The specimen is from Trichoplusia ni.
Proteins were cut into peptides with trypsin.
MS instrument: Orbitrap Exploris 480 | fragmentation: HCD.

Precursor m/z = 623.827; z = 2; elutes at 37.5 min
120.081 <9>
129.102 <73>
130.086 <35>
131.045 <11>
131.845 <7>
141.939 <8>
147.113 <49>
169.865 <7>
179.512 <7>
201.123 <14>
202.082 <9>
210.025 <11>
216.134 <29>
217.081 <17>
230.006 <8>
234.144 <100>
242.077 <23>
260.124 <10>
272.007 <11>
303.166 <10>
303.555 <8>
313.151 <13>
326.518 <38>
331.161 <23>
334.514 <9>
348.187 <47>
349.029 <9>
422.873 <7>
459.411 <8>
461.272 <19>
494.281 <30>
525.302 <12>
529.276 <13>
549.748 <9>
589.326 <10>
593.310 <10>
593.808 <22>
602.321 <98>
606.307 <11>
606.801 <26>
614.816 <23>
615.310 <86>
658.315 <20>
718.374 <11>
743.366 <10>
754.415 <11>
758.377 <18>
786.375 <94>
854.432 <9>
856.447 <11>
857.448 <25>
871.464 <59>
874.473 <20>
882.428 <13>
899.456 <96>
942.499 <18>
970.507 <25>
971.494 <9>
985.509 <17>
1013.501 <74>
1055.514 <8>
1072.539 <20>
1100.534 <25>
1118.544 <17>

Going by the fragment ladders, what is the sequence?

The neutral mass of the precursor (m/z 623.827, 2+) is 1245.639 Da.

For the y series, read from the C-terminus and start from water plus a proton (19.018):
y1 147.113: +128.095 = K
y2 234.144: +87.031 = S
y3 348.187: +114.043 = N
y4 461.272: +113.085 = L/I
y5 589.326: +128.054 = Q
y6 718.374: +129.048 = E
y7 874.473: +156.099 = R
Final y -> MH+: 372.17 = a mass that would fit W + W

In the b series, reading runs from the N-terminus and begins at a proton (1.007):
b1 131.045: +130.038 = S with the terminal +43.01
b 529.276: +398.231 = an unresolved gap
b 658.315: +129.039 = E
b 786.375: +128.060 = Q
b 899.456: +113.081 = L/I
b 1013.501: +114.045 = N
b 1100.534: +87.033 = S
Step from the final b ion to the whole peptide (MH+ - H2O): 128.10 = K

From b 131.045, y 874.473 and the neutral mass: 242.14 = perhaps E + L/I, or K + N (order unknown)

Combined: [Carbamyl]-S[242.14]REQLNSK. These steps give only the mass of each gap. Leu and Ile weigh the same, so both are written L.

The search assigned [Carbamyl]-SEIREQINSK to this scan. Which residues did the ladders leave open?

242.14 = EI (calculated 242.127)
Its calculated mass is 1245.631 Da, and the precursor gives 1245.639.

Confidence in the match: probable
Assigned peaks:
129.102,y1-H2O
130.086,y1-NH3
131.045,b1
147.113,y1
202.082,int(NS)
216.134,y2-H2O
234.144,y2
242.077,b2-H2O
331.161,y3-NH3
348.187,y3
461.272,y4
494.281,y8(2+)
529.276,b4
589.326,y5
614.816,precursor-H2O(2+)
615.310,precursor-NH3(2+)
658.315,b5
718.374,y6
758.377,a6
786.375,b6
857.448,y7-NH3
871.464,a7
874.473,y7
882.428,b7-NH3
899.456,b7
985.509,a8
1013.501,b8
1072.539,a9
1100.534,b9